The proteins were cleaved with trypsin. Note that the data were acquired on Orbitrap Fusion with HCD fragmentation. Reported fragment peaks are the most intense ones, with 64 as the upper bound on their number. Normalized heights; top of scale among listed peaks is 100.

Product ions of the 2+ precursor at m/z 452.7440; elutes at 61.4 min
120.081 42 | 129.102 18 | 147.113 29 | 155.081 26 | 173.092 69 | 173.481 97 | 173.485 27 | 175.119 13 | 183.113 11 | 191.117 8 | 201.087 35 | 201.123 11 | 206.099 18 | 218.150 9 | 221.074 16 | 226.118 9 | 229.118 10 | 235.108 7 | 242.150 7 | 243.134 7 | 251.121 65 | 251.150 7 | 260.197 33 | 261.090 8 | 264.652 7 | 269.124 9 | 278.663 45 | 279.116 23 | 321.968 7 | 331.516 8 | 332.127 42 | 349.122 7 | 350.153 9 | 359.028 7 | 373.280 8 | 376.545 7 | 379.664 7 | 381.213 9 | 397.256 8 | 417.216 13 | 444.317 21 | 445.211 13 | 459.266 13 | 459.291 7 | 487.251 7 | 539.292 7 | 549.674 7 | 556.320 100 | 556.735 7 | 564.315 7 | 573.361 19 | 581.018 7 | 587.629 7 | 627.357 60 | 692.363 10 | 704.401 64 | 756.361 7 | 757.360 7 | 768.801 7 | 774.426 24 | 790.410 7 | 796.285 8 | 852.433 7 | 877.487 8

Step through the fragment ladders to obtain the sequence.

The precursor's neutral mass is 903.473 Da, given m/z 452.7440 and charge 2+.

Here is the y series, read from the C-terminus and starting from water plus a proton (19.018):
y1 147.113: +128.095 = K
y2 260.197: +113.084 = L/I
y3 373.280: +113.083 = L/I
y4 444.317: +71.037 = A
y5 573.361: +129.044 = E
y6 704.401: +131.040 = M
MH+ exceeds the last y ion by 200.08, corresponding to a gap that fits A + E (order open)

b series, N-terminal end first, starting from the mass of a proton (1.007):
b2 201.087: +200.080 = a gap that fits A + E (order open)
b3 332.127: +131.040 = M

These steps get as far as <gap 200.080>MEALLK, leaving the gaps open. L is written for L/I.

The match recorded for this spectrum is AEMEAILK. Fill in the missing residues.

- AE: calculated 200.080, observed 200.080
The peptide's calculated mass is 903.474 Da.

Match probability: 0.99
Annotation: y1 at 147.113, y2 at 260.197, y3 at 373.280, y4 at 444.317, y5 at 573.361, y6 at 704.401, b2 at 201.087, b3 at 332.127, y1-H2O at 129.102, a2 at 173.092, MEAI internal at 445.211
Probably co-isolated: MFAPGNLR, charge 2, m/z 453.24; its peaks: y1 at 175.119, b2 at 279.116, b3 at 350.153, y4 at 459.266, y5 at 556.320, y6 at 627.357, y7 at 774.426